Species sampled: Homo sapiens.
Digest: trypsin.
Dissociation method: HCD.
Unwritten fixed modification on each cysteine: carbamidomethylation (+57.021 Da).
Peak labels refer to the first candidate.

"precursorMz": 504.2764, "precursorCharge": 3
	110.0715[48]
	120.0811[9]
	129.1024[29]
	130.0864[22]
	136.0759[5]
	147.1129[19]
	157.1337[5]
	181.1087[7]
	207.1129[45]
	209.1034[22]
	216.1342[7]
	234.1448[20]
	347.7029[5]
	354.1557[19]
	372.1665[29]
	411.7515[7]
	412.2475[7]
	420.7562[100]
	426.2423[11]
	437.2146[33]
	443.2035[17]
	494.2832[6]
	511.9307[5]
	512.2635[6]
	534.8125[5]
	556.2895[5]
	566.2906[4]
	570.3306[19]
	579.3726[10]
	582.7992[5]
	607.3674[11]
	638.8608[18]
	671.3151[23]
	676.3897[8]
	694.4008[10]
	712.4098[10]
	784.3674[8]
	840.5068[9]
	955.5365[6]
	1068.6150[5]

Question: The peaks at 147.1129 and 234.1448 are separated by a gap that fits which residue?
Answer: The difference is 87.0319, which corresponds to serine (S), residue mass 87.0320.

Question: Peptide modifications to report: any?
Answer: No, there is none to report.

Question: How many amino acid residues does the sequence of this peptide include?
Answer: It has 13 residues.

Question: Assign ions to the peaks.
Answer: 147.1129 y1 +K, 234.1448 y2 +S, 840.5068 y7, 420.7562 y7(2+), 955.5365 y8 +D, 1068.6150 y9 +I, 534.8125 y9(2+), 570.3306 y10(2+) +A, 638.8608 y11(2+) +H, 426.2423 y11(3+), 372.1665 b3 +SFH, 443.2035 b4 +A, 556.2895 b5 +I, 671.3151 b6 +D, 582.7992 b10(2+), 129.1024 y1-18, 130.0864 y1-17, 216.1342 y2-18, 411.7515 y7-18(2+), 412.2475 y7-17(2+), 354.1557 b3-18, 207.1129 a2, 181.1087 HA-28 internal, 209.1034 HA internal, 437.2146 HAID internal, 494.2832 HRLS internal, 110.0715 Imm-H, 120.0811 Imm-F

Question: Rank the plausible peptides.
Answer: SFHAIDHRLSISK, probability 0.99